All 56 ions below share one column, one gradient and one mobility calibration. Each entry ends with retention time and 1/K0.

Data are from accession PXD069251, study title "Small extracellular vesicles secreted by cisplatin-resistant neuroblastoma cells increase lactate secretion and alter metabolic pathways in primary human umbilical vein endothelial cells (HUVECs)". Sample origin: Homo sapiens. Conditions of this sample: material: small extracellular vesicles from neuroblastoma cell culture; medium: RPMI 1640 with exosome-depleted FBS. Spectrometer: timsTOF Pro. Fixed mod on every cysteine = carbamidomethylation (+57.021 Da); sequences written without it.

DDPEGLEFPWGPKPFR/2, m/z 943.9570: 44.8 min, 1/K0 1.134
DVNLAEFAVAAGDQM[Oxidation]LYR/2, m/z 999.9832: 49.0 min, 1/K0 1.291
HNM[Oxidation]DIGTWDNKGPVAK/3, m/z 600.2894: 15.7 min, 1/K0 0.885
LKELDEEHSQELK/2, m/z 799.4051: 12.8 min, 1/K0 1.075
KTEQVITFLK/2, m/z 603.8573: 26.1 min, 1/K0 0.937
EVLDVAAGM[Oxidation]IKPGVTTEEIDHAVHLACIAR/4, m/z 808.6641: 42.5 min, 1/K0 1.050
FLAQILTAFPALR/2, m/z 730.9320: 57.3 min, 1/K0 1.005
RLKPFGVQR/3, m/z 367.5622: 10.9 min, 1/K0 0.736
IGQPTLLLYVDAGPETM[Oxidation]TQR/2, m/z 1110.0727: 44.4 min, 1/K0 1.244
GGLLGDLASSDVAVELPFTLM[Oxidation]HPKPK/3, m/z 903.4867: 49.8 min, 1/K0 1.057
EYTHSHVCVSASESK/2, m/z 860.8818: 9.6 min, 1/K0 1.066
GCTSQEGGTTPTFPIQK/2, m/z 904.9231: 24.5 min, 1/K0 1.091
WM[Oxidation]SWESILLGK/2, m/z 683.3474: 49.6 min, 1/K0 0.968
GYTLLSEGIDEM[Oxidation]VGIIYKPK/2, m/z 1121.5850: 43.3 min, 1/K0 1.338
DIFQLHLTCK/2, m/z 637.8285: 34.7 min, 1/K0 0.945
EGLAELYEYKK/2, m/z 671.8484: 25.2 min, 1/K0 0.988
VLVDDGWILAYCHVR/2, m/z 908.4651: 42.9 min, 1/K0 1.193
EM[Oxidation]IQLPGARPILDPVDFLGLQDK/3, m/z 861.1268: 54.0 min, 1/K0 0.982
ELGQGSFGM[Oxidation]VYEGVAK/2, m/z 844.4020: 32.0 min, 1/K0 1.085
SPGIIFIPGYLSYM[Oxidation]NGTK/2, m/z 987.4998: 50.8 min, 1/K0 1.162
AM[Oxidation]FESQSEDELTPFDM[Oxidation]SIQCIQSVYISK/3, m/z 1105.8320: 51.5 min, 1/K0 1.074
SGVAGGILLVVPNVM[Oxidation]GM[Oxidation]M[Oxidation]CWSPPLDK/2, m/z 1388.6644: 52.3 min, 1/K0 1.356
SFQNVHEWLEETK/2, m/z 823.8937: 30.5 min, 1/K0 1.073
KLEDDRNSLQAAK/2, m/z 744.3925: 10.0 min, 1/K0 1.047
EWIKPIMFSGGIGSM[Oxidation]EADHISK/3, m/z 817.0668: 37.0 min, 1/K0 1.111
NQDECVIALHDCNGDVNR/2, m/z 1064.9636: 20.8 min, 1/K0 1.160
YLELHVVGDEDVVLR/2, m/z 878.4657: 39.0 min, 1/K0 1.120
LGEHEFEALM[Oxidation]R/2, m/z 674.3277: 23.0 min, 1/K0 0.977
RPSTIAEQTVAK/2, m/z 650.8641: 10.9 min, 1/K0 0.960
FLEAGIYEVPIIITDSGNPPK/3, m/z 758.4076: 52.9 min, 1/K0 1.039
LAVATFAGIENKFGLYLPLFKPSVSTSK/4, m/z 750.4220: 55.5 min, 1/K0 1.022
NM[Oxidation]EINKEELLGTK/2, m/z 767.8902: 19.0 min, 1/K0 1.095
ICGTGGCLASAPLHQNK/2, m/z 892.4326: 17.7 min, 1/K0 1.188
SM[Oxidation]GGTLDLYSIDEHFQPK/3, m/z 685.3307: 37.6 min, 1/K0 0.945
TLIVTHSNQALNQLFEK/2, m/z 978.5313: 35.7 min, 1/K0 1.205
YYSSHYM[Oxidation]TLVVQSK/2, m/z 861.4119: 20.0 min, 1/K0 1.112
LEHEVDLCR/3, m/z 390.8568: 14.2 min, 1/K0 0.748
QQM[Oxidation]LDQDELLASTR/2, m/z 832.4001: 27.6 min, 1/K0 1.069
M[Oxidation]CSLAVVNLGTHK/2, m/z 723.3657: 23.6 min, 1/K0 1.025
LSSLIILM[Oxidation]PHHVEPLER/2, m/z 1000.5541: 33.3 min, 1/K0 1.225
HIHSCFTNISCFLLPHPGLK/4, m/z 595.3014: 37.9 min, 1/K0 0.851
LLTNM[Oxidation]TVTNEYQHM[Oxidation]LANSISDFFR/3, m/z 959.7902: 50.5 min, 1/K0 1.016
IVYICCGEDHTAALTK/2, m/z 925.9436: 23.8 min, 1/K0 1.174
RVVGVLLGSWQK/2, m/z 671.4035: 30.7 min, 1/K0 0.989
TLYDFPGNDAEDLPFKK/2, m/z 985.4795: 37.6 min, 1/K0 1.185
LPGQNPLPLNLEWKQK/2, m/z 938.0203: 30.9 min, 1/K0 1.110
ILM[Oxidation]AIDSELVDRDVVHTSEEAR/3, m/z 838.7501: 32.9 min, 1/K0 1.014
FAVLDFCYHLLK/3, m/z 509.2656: 45.3 min, 1/K0 0.800
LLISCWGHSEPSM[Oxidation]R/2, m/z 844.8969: 25.7 min, 1/K0 1.116
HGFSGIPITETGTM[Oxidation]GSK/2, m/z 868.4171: 23.8 min, 1/K0 1.085
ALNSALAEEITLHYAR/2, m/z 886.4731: 37.1 min, 1/K0 1.176
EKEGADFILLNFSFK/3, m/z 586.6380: 49.8 min, 1/K0 0.806
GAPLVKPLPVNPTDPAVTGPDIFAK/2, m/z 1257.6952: 43.1 min, 1/K0 1.361
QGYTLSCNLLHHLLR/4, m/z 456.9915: 37.0 min, 1/K0 0.791
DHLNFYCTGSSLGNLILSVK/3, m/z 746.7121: 50.5 min, 1/K0 1.005
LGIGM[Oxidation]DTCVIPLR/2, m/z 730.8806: 37.9 min, 1/K0 1.013